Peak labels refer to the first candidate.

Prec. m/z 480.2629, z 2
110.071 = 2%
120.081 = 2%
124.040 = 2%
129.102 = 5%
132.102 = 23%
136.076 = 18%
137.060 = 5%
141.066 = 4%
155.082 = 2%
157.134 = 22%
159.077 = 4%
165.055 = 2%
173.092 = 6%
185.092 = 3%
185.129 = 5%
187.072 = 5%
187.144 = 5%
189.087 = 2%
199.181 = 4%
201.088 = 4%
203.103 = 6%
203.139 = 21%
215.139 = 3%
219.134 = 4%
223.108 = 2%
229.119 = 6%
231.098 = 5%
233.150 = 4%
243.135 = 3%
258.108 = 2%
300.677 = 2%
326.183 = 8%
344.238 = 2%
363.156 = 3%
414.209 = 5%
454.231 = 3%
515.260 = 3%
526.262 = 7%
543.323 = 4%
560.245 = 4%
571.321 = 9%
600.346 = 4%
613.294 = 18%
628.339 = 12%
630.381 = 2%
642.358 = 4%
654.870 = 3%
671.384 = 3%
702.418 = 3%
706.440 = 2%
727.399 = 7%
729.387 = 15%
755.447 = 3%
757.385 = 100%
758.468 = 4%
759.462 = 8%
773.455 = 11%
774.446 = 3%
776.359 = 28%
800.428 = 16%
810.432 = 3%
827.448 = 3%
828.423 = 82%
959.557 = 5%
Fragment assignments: 757.385 (b7); 828.423 (b8); 132.102 (y1); 203.139 (y2); 800.428 (a8); 729.387 (a7); 628.339 (b6); 773.455 (y7); 173.092 (int. EA-CO); 414.209 (b4); 187.144 (int. TL-CO); 185.129 (y2-H2O); 187.072 (b2); 201.088 (int. EA); 159.077 (a2); 600.346 (a6); 243.135 (int. LE); 215.139 (int. TL); 515.260 (b5); 702.418 (y6); 755.447 (y7-H2O); 258.108 (b3)
Assignment: GEARTLEAL (99%)
PTMs: none
Elemental formula: C40H70N12O15
Theoretical neutral mass: 958.5084 Da
Cleavages seen: 7 of 8
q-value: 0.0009
Protein's organism: Homo sapiens
Order not shown by the fragments: G1-E2

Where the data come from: This one is from Homo sapiens. Sample details: material: primary tumor tissue (colon); clinical group: colorectal adenocarcinoma; extract: HLA class I peptides (W6/32 immunoprecipitation). Protease: none. Source instrument: Orbitrap Ascend.